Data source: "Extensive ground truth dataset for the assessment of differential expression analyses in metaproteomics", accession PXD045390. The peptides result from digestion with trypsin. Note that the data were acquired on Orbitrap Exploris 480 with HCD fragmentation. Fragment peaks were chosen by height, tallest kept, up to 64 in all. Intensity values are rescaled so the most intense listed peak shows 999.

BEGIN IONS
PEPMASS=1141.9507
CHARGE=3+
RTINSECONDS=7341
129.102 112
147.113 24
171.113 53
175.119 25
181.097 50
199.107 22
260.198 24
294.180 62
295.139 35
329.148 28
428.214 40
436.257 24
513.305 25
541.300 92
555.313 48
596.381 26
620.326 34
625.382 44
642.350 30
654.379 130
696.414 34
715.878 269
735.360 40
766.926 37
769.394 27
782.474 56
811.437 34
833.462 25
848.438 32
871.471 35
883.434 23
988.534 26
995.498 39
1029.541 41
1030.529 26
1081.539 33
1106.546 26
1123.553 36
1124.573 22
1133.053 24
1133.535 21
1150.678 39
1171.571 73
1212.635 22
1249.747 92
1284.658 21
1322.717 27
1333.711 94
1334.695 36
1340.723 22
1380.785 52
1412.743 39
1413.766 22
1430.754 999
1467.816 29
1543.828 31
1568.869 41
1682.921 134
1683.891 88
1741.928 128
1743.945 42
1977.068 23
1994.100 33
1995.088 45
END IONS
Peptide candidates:
  VAAGELIKPGTLVMSTNPTLPPLQFIDSTGDLK [0.99]
PTMs: none
Molecular formula: C154H255N37O48S
Intensity explained: 77%
Bonds covered: 21 of 32
Measured neutral mass: 3422.830 Da
Order taken from the database: V1-A2, A3-E5, P9-L12, P18-T19, P22-L23, S28-D31
Interpreted peaks: 129.102: y1-H2O+, 147.113: y1+, 171.113: b2+, 181.097: internal-PT-H2O, 199.107: internal-PT, 260.198: y2+, 329.148: internal-AAGE, 428.214: b5+, 436.257: internal-PPLQ, 513.305: a6+, 541.300: b6+, 620.326: y6+, 625.382: b13++, 654.379: b7+, 715.878: y13++, 735.360: y7+, 782.474: b8+, 833.462: b17-NH3++, 848.438: y8+, 871.471: y16++, 988.534: b20-H2O++, 995.498: y9+, 1106.546: y10-NH3+, 1123.553: y10+, 1150.678: b12+, 1249.747: b13+, 1333.711: y12+, 1380.785: b14+, 1412.743: y13-H2O+, 1430.754: y13+, 1467.816: b15+, 1543.828: y14+, 1568.869: b16+, 1682.921: b17+, 1741.928: y16+, 1977.068: b20-NH3+, 1994.100: b20+, 1995.088: b20+ iso1